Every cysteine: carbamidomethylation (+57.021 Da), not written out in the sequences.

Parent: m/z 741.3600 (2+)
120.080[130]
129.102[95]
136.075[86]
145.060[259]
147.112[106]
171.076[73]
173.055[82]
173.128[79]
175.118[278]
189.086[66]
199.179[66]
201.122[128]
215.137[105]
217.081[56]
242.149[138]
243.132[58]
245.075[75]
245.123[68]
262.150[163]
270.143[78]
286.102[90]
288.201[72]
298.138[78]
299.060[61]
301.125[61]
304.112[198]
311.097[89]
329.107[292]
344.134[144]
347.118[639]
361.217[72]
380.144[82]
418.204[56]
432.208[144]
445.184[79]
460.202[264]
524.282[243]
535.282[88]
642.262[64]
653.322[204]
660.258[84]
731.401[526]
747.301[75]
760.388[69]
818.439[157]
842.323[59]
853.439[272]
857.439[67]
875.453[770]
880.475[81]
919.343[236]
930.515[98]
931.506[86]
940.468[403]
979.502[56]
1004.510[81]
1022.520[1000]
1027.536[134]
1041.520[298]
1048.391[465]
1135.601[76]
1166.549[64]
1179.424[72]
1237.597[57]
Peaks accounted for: y1 +R at 175.118; y2 +S at 262.150; y5 +TAT at 535.282; y7 +PV at 731.401; y8 +S at 818.439; y9 +G at 875.453; y10 +F at 1022.520; y11 +I at 1135.601; b1 +(+43.01)-T at 145.060; b3 +SD at 347.118; b4 +I at 460.202; y2-NH3 at 245.123; y9-H2O at 857.439; y10-H2O at 1004.510; b3-H2O at 329.107; a4 at 432.208; int TS-H2O at 171.076; int VT-CO at 173.128; int TS at 189.086; int VT at 201.122; immonium F at 120.080
Assignment: (+43.01)-TSDIFGSPVTATSR
Confidence: 0.99
Close rivals: -
Modifications: carbamylation on the N-terminus | Molecular formula: C62H100N18O24 | Bonds covered: 9 of 13 | Source protein: Jupiter microtubule associated homolog 2 (JPT2, Q9H910) | Protein's organism: Homo sapiens | Measured neutral mass: 1480.705 Da

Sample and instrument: Species sampled: Homo sapiens. For digestion, trypsin was used. Note that fragmentation was by HCD.